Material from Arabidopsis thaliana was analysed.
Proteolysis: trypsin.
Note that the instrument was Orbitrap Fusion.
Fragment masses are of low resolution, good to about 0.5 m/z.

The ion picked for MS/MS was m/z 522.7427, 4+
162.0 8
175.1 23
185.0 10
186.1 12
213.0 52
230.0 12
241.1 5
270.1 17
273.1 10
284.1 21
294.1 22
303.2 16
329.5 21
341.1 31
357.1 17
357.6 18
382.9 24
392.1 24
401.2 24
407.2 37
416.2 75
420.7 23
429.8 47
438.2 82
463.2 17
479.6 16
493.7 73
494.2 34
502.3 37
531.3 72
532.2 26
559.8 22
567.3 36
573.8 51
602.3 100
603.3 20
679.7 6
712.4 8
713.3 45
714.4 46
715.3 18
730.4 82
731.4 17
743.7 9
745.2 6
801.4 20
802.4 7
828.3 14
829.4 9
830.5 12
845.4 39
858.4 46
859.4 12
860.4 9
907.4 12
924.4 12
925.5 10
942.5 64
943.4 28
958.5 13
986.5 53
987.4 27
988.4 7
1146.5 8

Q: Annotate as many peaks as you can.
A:
175.1,y1 +R
303.2,y2 +Q
416.2,y3 +L
531.3,y4 +D
602.3,y5 +A
730.4,y6 +Q
845.4,y7 +D
942.5,y8 +P
294.1,b2 +RH
407.2,b3 +I
567.3,b4 +C[Carbamidomethyl]
284.1,b4(2+)
714.4,b5 +F
357.6,b5(2+)
801.4,b6 +S
401.2,b6(2+)
858.4,b7 +G
429.8,b7(2+)
986.5,b8 +Q
493.7,b8(2+)
1146.5,b9 +C[Carbamidomethyl]
573.8,b9(2+)
382.9,b9(3+)
679.7,b11(2+) +PD
743.7,b12(2+) +Q
712.4,y6-H2O
713.3,y6-NH3
830.5,a7
532.2,y4 isotope
603.3,y5 isotope
715.3,b5 isotope
731.4,y6 isotope
802.4,b6 isotope
859.4,b7 isotope
943.4,y8 isotope
987.4,b8 isotope

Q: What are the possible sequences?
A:
  RHIC[Carbamidomethyl]FSGQC[Carbamidomethyl]PDQADLQR 99%

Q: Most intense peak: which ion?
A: m/z 602.3, ion y5, the last 5 residues (ADLQR), charge 1+.

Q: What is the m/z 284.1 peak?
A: m/z 284.1 is identified as b4(2+), representing the first 4 residues (RHIC), charge 2+.

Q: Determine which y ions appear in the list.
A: y1, y2, y3, y4, y5, y6, y7 and y8.

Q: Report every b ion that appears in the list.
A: b2, b3, b4, b5, b6, b7, b8, b9, b11 and b12.